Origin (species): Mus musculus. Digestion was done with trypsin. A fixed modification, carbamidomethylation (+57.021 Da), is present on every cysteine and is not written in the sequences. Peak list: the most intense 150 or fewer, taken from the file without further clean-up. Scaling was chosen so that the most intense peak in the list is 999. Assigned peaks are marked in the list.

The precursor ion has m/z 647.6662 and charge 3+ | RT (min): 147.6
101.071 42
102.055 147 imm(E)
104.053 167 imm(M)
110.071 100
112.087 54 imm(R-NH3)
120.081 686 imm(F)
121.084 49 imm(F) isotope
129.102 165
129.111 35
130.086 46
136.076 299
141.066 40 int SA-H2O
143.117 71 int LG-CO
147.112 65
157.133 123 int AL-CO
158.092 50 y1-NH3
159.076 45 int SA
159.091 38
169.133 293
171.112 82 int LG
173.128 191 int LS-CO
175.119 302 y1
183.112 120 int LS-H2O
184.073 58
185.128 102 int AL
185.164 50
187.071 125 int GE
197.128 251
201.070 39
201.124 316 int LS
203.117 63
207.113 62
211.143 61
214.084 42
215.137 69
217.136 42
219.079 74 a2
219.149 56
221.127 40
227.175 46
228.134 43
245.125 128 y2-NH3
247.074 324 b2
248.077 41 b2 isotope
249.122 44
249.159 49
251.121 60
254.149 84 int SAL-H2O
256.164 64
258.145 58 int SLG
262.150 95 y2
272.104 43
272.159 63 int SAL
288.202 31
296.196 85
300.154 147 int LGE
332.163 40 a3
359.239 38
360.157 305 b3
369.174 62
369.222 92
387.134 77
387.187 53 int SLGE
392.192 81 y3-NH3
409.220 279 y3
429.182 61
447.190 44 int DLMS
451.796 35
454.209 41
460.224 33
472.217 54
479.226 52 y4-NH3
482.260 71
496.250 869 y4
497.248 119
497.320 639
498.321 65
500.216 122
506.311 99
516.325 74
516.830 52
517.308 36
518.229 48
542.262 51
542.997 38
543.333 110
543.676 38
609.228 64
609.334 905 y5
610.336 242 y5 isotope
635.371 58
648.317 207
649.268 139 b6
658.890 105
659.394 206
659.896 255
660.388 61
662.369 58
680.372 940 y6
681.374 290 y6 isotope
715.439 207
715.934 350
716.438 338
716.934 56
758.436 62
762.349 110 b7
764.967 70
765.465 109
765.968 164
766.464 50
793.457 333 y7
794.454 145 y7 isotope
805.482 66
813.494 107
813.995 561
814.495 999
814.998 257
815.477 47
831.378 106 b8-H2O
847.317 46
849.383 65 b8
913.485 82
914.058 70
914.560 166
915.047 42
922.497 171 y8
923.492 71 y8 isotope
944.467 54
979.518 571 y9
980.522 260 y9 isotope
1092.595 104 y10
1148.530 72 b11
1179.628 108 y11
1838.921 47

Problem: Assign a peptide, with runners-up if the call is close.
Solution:
1. MDLMSALSLGELALSFSR (confident, 98%)

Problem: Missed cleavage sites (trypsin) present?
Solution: Zero.

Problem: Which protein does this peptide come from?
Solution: Trimeric intracellular cation channel type A (Tmem38a, Q3TMP8), residues 1 to 18.